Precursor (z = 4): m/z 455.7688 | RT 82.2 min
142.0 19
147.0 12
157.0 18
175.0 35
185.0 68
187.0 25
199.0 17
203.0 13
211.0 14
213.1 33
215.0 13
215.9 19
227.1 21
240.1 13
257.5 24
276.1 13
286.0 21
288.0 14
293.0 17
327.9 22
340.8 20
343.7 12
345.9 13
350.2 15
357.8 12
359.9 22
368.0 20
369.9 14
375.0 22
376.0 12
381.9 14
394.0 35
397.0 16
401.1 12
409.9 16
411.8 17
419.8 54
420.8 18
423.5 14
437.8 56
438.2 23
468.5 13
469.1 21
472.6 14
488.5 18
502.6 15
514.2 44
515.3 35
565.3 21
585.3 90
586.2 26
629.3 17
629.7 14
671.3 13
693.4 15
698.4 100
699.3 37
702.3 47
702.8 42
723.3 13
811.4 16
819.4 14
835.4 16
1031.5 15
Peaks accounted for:
mz,ion
147.0,y1
276.1,y2
375.0,y3
585.3,y5
835.4,y7
702.3,y12++
215.0,b2
514.2,b5
723.3,b13++
187.0,a2
586.2,y5 iso1
Best candidate: ITTTPETLKLHPLVEK
Match confidence: 99%
PTMs: none | Chemical formula: C83H142N20O25 | Theoretical neutral mass: 1819.0455 Da | Explained intensity: 21% | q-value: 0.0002 | Protein match: 2-oxoglutarate dehydrogenase E1 component (odhA, Q59106) | Organism: Cupriavidus necator | Measured neutral mass: 1819.046 Da | Stretches of unproven order: I1-T2, E6-K9, L10-H11, P12-L13

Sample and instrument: Organism: Cupriavidus necator H16. Recorded for this sample: strain: H16 (ATCC 17699); material: cell pellet; medium: defined minimal medium DSM 55 modified. Cleavage enzyme: trypsin. Analysis was carried out on Orbitrap Fusion Lumos. Expect fragment mass errors of up to 0.5 m/z.